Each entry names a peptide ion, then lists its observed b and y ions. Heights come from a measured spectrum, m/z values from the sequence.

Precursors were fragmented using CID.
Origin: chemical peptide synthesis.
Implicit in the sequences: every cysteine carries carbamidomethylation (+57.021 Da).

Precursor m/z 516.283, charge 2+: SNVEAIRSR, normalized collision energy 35
175.119/20 [y1]
202.082/79 [b2]
262.151/27 [y2]
266.172/4 [y4²⁺]
301.151/100 [b3]
366.212/16 [y6²⁺]
385.711/4 [b7²⁺]
415.746/42 [y7²⁺]
418.252/13 [y3]
429.227/2 [b8²⁺]
430.193/11 [b4]
472.767/24 [y8²⁺]
501.230/58 [b5]
531.336/13 [y4]
602.373/28 [y5]
614.314/4 [b6]
731.416/23 [y6]
770.416/24 [b7]
830.484/10 [y7]
857.448/19 [b8]

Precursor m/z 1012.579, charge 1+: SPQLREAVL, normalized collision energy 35
313.151/4 [b3]
426.235/7 [b4]
582.336/39 [b5]
587.351/10 [y5]
700.435/20 [y6]
711.378/16 [b6]
782.416/29 [b7]
828.494/26 [y7]
881.484/100 [b8]
925.547/6 [y8]

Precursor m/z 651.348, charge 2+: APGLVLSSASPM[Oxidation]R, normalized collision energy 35
226.119/4 [b3]
339.203/21 [b4]
419.207/20 [y3]
438.271/39 [b5]
506.239/37 [y4]
538.792/3 [y10²⁺]
551.355/47 [b6]
567.303/4 [y11²⁺]
577.276/23 [y5]
615.829/42 [y12²⁺]
638.387/23 [b7]
664.308/66 [y6]
725.419/5 [b8]
751.340/98 [y7]
796.456/19 [b9]
864.424/100 [y8]
883.488/11 [b10]
963.493/47 [y9]
980.541/1 [b11]
1076.577/2 [y10]
1127.577/2 [b12]
1133.598/10 [y11]

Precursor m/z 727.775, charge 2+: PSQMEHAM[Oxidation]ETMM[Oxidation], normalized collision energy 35
297.094/11 [y2]
313.151/46 [b3]
355.650/2 [b6²⁺]
398.141/14 [y3]
444.191/8 [b4]
464.686/5 [b8²⁺]
506.183/1 [y8²⁺]
527.184/8 [y4]
529.208/9 [b9²⁺]
571.703/18 [y9²⁺]
573.234/24 [b5]
579.731/36 [b10²⁺]
635.732/4 [y10²⁺]
645.252/75 [b11²⁺]
674.219/36 [y5]
679.248/8 [y11²⁺]
710.293/100 [b6]
745.257/23 [y6]
781.330/56 [b7]
882.315/32 [y7]
928.365/19 [b8]
1011.358/11 [y8]
1057.408/27 [b9]
1142.399/49 [y9]
1158.455/13 [b10]
1270.457/2 [y10]
1289.496/38 [b11]
1357.489/3 [y11]

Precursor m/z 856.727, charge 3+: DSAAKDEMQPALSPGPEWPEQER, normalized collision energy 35
473.235/1 [b5]
488.706/2 [b9²⁺]
535.749/7 [y8²⁺]
537.232/3 [b10²⁺]
561.263/1 [y4]
564.259/4 [y9²⁺]
572.751/9 [b11²⁺]
612.786/100 [y10²⁺]
629.293/15 [b12²⁺]
656.302/41 [y11²⁺]
658.315/38 [y5]
672.809/28 [b13²⁺]
712.844/8 [y12²⁺]
717.305/2 [b7]
721.335/2 [b14²⁺]
748.362/1 [y13²⁺]
749.846/4 [b15²⁺]
796.889/53 [y14²⁺]
798.372/14 [b16²⁺]
844.395/20 [y6]
848.345/5 [b8]
926.438/1 [y16²⁺]
955.933/23 [b18²⁺]
973.437/1 [y7]
976.404/34 [b9]
990.960/1 [y17²⁺]
1048.473/2 [y18²⁺]
1068.981/2 [b20²⁺]
1070.490/8 [y8]
1073.457/2 [b10]
1127.512/8 [y9]
1133.010/1 [b21²⁺]
1144.494/6 [b11]
1148.039/6 [y20²⁺]
1197.531/3 [b22²⁺]
1224.564/39 [y10]
1257.578/12 [b12]
1311.596/15 [y11]
1344.610/24 [b13]
1424.680/1 [y12]
1498.684/1 [b15]

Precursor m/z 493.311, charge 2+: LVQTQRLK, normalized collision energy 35
147.113/5 [y1]
213.160/26 [b2]
260.197/5 [y2]
323.206/2 [y5²⁺]
341.218/12 [b3]
363.716/7 [b6²⁺]
387.235/95 [y6²⁺]
416.298/17 [y3]
420.259/2 [b7²⁺]
436.769/62 [y7²⁺]
442.266/12 [b4]
544.357/26 [y4]
645.404/88 [y5]
726.426/12 [b6]
773.463/100 [y6]
839.510/24 [b7]
872.531/2 [y7]

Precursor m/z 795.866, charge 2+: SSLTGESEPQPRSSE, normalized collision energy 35
288.155/1 [b3]
389.203/5 [b4]
446.225/2 [b5]
478.226/3 [y4]
575.278/100 [y5]
635.307/4 [b12²⁺]
652.292/10 [y12²⁺]
662.299/4 [b7]
678.823/5 [b13²⁺]
703.337/4 [y6]
708.834/18 [y13²⁺]
722.339/16 [b14²⁺]
800.390/72 [y7]
888.395/2 [b9]
929.432/21 [y8]
1016.453/78 [b10]
1113.506/2 [b11]
1145.507/7 [y10]
1202.528/22 [y11]
1269.607/4 [b12]
1303.576/6 [y12]
1356.639/1 [b13]

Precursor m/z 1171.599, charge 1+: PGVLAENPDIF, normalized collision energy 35
367.234/4 [b4]
438.271/10 [b5]
491.250/7 [y4]
567.314/48 [b6]
605.293/7 [y5]
681.357/40 [b7]
734.336/1 [y6]
778.409/5 [b8]
805.373/3 [y7]
893.436/60 [b9]
918.457/4 [y8]
1006.520/100 [b10]

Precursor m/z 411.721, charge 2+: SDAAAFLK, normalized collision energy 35
147.113/8 [y1]
203.066/42 [b2]
260.197/5 [y2]
274.103/17 [b3]
275.173/2 [y5²⁺]
310.692/3 [y6²⁺]
345.140/13 [b4]
368.205/2 [y7²⁺]
407.265/3 [y3]
478.302/42 [y4]
549.340/31 [y5]
563.246/3 [b6]
620.377/100 [y6]
676.330/6 [b7]
735.404/3 [y7]

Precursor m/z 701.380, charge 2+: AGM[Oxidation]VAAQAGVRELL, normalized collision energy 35
245.186/2 [y2]
276.101/2 [b3]
374.229/2 [y3]
375.170/3 [b4]
446.207/7 [b5]
514.769/18 [b11²⁺]
517.244/7 [b6]
530.330/27 [y4]
563.833/2 [y11²⁺]
579.290/100 [b12²⁺]
629.398/6 [y5]
635.832/89 [b13²⁺]
637.350/4 [y12²⁺]
645.302/11 [b7]
665.861/3 [y13²⁺]
686.420/19 [y6]
716.340/10 [b8]
757.457/14 [y7]
773.361/5 [b9]
872.429/26 [b10]
885.515/11 [y8]
956.552/15 [y9]
1027.589/10 [y10]
1028.531/15 [b11]
1126.658/2 [y11]
1157.573/14 [b12]